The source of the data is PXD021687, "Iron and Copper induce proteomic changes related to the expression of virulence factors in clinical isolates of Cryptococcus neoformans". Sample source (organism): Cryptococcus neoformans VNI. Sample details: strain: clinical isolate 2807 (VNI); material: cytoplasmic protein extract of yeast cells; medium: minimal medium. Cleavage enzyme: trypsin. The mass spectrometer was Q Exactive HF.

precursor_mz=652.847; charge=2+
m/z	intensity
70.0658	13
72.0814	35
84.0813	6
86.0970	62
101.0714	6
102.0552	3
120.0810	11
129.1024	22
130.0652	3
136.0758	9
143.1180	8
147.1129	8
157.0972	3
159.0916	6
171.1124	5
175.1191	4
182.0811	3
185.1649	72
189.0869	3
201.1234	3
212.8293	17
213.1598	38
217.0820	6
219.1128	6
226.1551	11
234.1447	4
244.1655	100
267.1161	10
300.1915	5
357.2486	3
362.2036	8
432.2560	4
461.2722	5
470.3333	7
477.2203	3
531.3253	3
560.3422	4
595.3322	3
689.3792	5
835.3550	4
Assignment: DRDYAVDLIPK 99%
Modified residues: none; Molecular formula: C58H93N15O19; Theoretical neutral mass: 1303.6772 Da; Matched intensity: 56%; Cleavages seen: 5 of 10; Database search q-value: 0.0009
Fragment annotation: 147.1129 (y1), 244.1655 (y2), 357.2486 (y3), 470.3333 (y4), 595.3322 (y10++), 835.3550 (b7), 129.1024 (y1-H2O), 226.1551 (y2-H2O), 143.1180 (int(AV-CO)), 171.1124 (int(AV)), 70.0658 (imm. P), 72.0814 (imm. V), 84.0813 (imm. K-NH3), 86.0970 (imm. L/I), 136.0758 (imm. Y)